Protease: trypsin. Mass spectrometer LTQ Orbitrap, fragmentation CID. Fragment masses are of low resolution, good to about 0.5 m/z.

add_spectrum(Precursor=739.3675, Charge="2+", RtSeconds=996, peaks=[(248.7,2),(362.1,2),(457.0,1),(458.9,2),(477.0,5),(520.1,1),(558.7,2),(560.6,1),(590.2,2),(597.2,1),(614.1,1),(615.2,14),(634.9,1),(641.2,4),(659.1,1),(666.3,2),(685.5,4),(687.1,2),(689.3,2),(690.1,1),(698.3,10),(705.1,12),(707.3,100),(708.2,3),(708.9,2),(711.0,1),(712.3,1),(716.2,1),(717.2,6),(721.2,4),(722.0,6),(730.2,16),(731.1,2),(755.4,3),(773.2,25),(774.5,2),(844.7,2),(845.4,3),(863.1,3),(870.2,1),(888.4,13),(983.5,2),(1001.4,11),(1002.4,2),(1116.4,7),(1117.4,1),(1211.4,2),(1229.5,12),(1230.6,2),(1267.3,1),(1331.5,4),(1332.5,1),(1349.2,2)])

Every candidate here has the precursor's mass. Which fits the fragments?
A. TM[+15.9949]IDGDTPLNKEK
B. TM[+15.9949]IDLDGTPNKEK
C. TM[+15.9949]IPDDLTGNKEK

Option B, TM[+15.9949]IDLDGTPNKEK. The b and y ion matches total 11 for A, 17 for B and 10 for C.

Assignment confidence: firm, 99%
Fragment assignments:
y5 615.2
y7 773.2
y8 888.4
y9 1001.4
y10 1116.4
y10++ 558.7
y11 1229.5
b3 362.1
b4 477.0
b5 590.2
b6 705.1
b8 863.1
b12 1331.5
y6-H2O 698.3
y11-H2O 1211.4
b4-H2O 458.9
b6-H2O 687.1
b8-H2O 845.4
prec-H2O++ 730.2
y9 isotope 1002.4
y10 isotope 1117.4
y11 isotope 1230.6
b12 isotope 1332.5